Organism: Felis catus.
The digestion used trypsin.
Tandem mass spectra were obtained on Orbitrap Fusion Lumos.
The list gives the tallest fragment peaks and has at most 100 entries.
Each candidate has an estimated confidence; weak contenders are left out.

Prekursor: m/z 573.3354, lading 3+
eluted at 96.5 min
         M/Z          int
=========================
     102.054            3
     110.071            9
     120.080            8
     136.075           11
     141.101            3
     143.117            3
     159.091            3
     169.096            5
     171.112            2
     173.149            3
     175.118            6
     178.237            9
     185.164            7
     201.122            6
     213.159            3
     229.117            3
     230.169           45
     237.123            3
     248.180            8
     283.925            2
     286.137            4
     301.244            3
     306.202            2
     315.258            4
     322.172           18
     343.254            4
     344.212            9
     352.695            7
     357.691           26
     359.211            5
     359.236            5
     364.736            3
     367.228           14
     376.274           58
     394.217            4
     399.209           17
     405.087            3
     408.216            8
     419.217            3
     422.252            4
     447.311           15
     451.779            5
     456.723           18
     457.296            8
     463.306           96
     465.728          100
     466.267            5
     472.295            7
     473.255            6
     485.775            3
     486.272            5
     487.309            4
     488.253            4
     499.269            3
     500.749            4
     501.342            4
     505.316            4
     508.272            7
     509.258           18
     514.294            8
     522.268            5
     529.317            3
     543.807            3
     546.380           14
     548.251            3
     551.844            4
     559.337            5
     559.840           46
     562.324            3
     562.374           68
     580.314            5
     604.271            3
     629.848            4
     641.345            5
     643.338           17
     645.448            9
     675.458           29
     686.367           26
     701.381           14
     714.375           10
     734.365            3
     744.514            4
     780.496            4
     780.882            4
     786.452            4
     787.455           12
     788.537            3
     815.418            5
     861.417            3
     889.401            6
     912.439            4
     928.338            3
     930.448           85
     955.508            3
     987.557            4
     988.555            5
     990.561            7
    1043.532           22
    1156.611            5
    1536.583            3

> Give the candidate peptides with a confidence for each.
[+229.1629]-HFEATDILVSK[+229.1629]
Reliability: high
Competing matches: none close

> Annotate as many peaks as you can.
imm(E) 102.054
imm(H) 110.071
imm(F) 120.080
internal LV-CO 185.164
internal DI-CO 201.122
internal LV 213.159
internal DI 229.117
tag ion 230.169
b3++ 322.172
b4++ 357.691
b1 367.228
y1 376.274
b5-H2O++ 399.209
b5++ 408.216
b6-H2O++ 456.723
y2 463.306
b6++ 465.728
b2 514.294
b7++ 522.268
y3 562.374
b3 643.338
y4 675.458
b4 714.375
y5 788.537
b5 815.418
b6-H2O 912.439
b6 930.448
b7 1043.532
b8 1156.611

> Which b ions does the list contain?
b1, b2, b3, b4, b5, b6, b7 and b8.

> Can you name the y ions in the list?
y1, y2, y3, y4 and y5.

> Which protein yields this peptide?
Eukaryotic translation initiation factor 5B (EIF5B, A0ABI7W3M4), residues 1174 to 1184.

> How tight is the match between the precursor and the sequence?
Referenced to the computed m/z of 573.3345, the error is +1.6 ppm.